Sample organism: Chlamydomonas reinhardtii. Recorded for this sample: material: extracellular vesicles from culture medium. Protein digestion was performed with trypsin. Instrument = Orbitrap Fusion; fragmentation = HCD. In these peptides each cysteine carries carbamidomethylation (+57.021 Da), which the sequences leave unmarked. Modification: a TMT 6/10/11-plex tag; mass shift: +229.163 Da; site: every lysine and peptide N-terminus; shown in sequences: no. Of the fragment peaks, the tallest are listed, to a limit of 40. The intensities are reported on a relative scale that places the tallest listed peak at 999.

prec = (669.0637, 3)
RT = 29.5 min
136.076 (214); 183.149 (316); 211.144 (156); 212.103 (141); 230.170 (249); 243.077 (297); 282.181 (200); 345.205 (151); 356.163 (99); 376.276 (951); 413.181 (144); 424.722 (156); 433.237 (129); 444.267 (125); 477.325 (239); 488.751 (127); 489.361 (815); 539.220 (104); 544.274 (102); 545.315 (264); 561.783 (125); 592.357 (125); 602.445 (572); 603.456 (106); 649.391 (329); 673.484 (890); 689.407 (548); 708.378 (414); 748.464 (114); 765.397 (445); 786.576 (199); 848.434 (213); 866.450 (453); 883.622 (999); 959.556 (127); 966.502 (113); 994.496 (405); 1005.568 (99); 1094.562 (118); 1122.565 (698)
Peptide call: VDTYGTQQPIALLK (99%)
Modifications: only the fixed ones; Monoisotopic mass: 2004.1661 Da; Share of listed intensity explained: 71%; Bonds covered: 12 of 13; Observed mass: 2004.169 Da; Order not fixed by the main ion series: V1-D2
Peak assignments:
883.622 y6
376.276 y1
673.484 y4
489.361 y2
1122.565 b8
602.445 y3
866.450 b6
765.397 b5
708.378 b4
994.496 b7
183.149 int(PI-CO)
545.315 b3
230.170 cleaved tag
136.076 imm(Y)
848.434 b6-H2O
282.181 int(PIA)
786.576 y5
211.144 int(PI)
444.267 b2